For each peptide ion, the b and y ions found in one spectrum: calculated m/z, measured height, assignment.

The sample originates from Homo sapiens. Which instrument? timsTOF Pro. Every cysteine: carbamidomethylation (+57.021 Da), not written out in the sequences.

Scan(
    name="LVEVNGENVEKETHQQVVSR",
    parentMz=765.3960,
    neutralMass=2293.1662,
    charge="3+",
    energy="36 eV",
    data=[(342.202, 5352, "b3"), (361.219, 5151, "y3"), (441.271, 4343, "b4"), (460.288, 8789, "y4"), (477.759, 6265, "y8^2"), (555.314, 2222, "b5"), (588.346, 8184, "y5"), (606.317, 5654, "b11^2"), (606.328, 8584, "y10^2"), (670.838, 6162, "b12^2"), (670.849, 6567, "y11^2"), (716.405, 3333, "y6"), (720.384, 5962, "y12^2"), (741.378, 3232, "b7"), (777.405, 5254, "y13^2"), (789.892, 2627, "b14^2"), (841.926, 5654, "y14^2"), (853.464, 2222, "y7"), (870.437, 8281, "y15^2"), (927.459, 10000, "y16^2"), (954.489, 4443, "b9"), (954.512, 1111, "y8"), (976.993, 5962, "y17^2"), (1041.514, 8584, "y18^2"), (1083.532, 4443, "b10"), (1083.554, 1212, "y9"), (1091.048, 4041, "y19^2")]
)

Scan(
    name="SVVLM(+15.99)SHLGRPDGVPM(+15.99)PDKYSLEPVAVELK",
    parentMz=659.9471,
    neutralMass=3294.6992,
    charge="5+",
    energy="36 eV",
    data=[(260.197, 4111, "y2"), (280.176, 2477, "y5^2"), (286.176, 3083, "b3"), (378.237, 2383, "y7^2"), (389.239, 2477, "y3"), (399.260, 3691, "b4"), (488.308, 3879, "y4"), (546.296, 1121, "b5"), (548.800, 3271, "b10^2"), (559.345, 5093, "y5"), (633.328, 561, "b6"), (658.413, 2242, "y6"), (732.885, 2664, "b14^2"), (755.466, 10000, "y7"), (770.387, 1589, "b7"), (854.929, 2009, "b16^2"), (884.509, 2103, "y8"), (940.492, 1121, "b9"), (997.593, 3179, "y9"), (1096.593, 1542, "b10"), (1207.125, 1636, "y22^2"), (1247.688, 2383, "y11"), (1365.694, 2242, "b13")]
)

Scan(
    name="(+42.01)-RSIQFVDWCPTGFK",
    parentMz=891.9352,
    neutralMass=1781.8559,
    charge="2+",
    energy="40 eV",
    data=[(294.181, 10000, "y2"), (351.203, 3333, "y3"), (452.250, 5630, "y4"), (527.294, 1265, "b4"), (549.303, 7241, "y5"), (674.362, 7012, "b5"), (709.334, 8047, "y6"), (773.430, 4138, "b6"), (888.457, 2299, "b7"), (895.413, 9424, "y7"), (1074.537, 1379, "b8"), (1234.567, 3333, "b9"), (1331.620, 2988, "b10"), (1432.668, 1609, "b11"), (1489.689, 1494, "b12")]
)

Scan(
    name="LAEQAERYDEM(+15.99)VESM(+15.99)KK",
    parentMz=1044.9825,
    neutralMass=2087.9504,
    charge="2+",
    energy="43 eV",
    data=[(509.275, 2622, "y4"), (642.309, 6216, "b6"), (1013.464, 10000, "y8"), (1076.501, 3979, "b9"), (1451.647, 6216, "b12")]
)

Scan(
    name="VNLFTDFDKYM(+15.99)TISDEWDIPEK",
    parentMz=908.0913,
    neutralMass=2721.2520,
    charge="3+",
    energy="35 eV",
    data=[(214.119, 4482, "b2"), (327.203, 5117, "b3"), (373.208, 10000, "y3"), (458.724, 3850, "y7^2"), (474.271, 1437, "b4"), (486.292, 3506, "y4"), (559.754, 3679, "y9^2"), (575.319, 4312, "b5"), (601.319, 1724, "y5"), (616.296, 2759, "y10^2"), (622.303, 2759, "b10^2"), (666.820, 2585, "y11^2"), (690.346, 690, "b6"), (695.821, 3794, "b11^2"), (746.345, 4827, "b12^2"), (787.398, 3333, "y6"), (802.887, 3103, "b13^2"), (821.869, 3103, "y13^2"), (837.414, 3447, "b7"), (885.916, 3679, "y14^2"), (903.916, 4312, "b15^2"), (943.430, 2759, "y15^2"), (952.441, 690, "b8"), (968.438, 5229, "b16^2"), (1016.964, 4023, "y16^2"), (1031.468, 2299, "y8"), (1061.477, 2700, "b17^2"), (1074.478, 6377, "y17^2"), (1080.536, 3103, "b9"), (1118.500, 3276, "y9"), (1118.991, 3333, "b18^2"), (1125.001, 4597, "y18^2"), (1175.533, 3391, "b19^2"), (1198.536, 3047, "y19^2"), (1231.584, 2413, "y10"), (1255.078, 3047, "y20^2"), (1312.099, 632, "y21^2"), (1332.632, 804, "y11")]
)

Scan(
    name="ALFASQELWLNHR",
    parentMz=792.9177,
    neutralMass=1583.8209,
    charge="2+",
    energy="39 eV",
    data=[(312.178, 4700, "y2"), (332.197, 6885, "b3"), (403.234, 4810, "b4"), (426.221, 4646, "y3"), (490.266, 3059, "b5"), (539.305, 4973, "y4"), (618.325, 3059, "b6"), (725.384, 10000, "y5"), (747.367, 2458, "b7"), (838.468, 4536, "y6"), (860.451, 2952, "b8"), (967.511, 601, "y7"), (1095.569, 1366, "y8"), (1159.615, 3826, "b10"), (1182.601, 3115, "y9"), (1253.639, 2678, "y10")]
)

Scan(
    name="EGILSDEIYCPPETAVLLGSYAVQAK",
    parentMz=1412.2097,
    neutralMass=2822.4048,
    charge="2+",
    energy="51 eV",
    data=[(346.208, 3623, "y3"), (413.239, 10000, "b4"), (445.277, 7681, "y4"), (516.314, 5942, "y5"), (679.377, 1884, "y6"), (744.341, 6230, "b7"), (766.409, 1449, "y7"), (823.431, 3914, "y8"), (857.425, 8408, "b8"), (936.515, 6089, "y9"), (1020.488, 4783, "b9"), (1049.599, 5361, "y10"), (1148.667, 1594, "y11"), (1180.519, 3479, "b10"), (1643.900, 3188, "y16")]
)

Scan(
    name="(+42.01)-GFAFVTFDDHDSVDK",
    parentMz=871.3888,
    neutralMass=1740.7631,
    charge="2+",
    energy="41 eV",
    data=[(247.108, 3315, "b2"), (262.140, 4866, "y2"), (318.145, 10000, "b3"), (448.240, 2512, "y4"), (465.213, 6792, "b4"), (563.267, 4385, "y5"), (564.282, 4224, "b5"), (665.329, 4866, "b6"), (700.326, 588, "y6"), (812.398, 2566, "b7"), (815.353, 2673, "y7"), (930.380, 4758, "y8"), (1077.448, 4224, "y9"), (1178.496, 5132, "y10"), (1179.510, 2460, "b10"), (1277.564, 1123, "y11"), (1294.537, 2300, "b11"), (1424.633, 1390, "y12"), (1480.638, 2566, "b13"), (1495.670, 588, "y13"), (1595.665, 1604, "b14")]
)

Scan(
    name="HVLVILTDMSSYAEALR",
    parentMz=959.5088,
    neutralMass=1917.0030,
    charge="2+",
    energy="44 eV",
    data=[(237.135, 5356, "b2"), (288.203, 1356, "y2"), (350.219, 5591, "b3"), (359.240, 1831, "y3"), (449.287, 10000, "b4"), (488.283, 2812, "y4"), (559.320, 1864, "y5"), (562.371, 7119, "b5"), (675.455, 3457, "b6"), (722.383, 1390, "y6"), (776.503, 407, "b7"), (809.415, 407, "y7"), (891.530, 1288, "b8"), (896.447, 814, "y8"), (1022.570, 1627, "b9"), (1027.488, 1864, "y9"), (1109.602, 1152, "b10"), (1142.515, 2272, "y10"), (1243.562, 1729, "y11"), (1356.646, 373, "y12"), (1469.730, 2000, "y13"), (1559.777, 1492, "b14"), (1568.799, 1458, "y14"), (1681.883, 814, "y15")]
)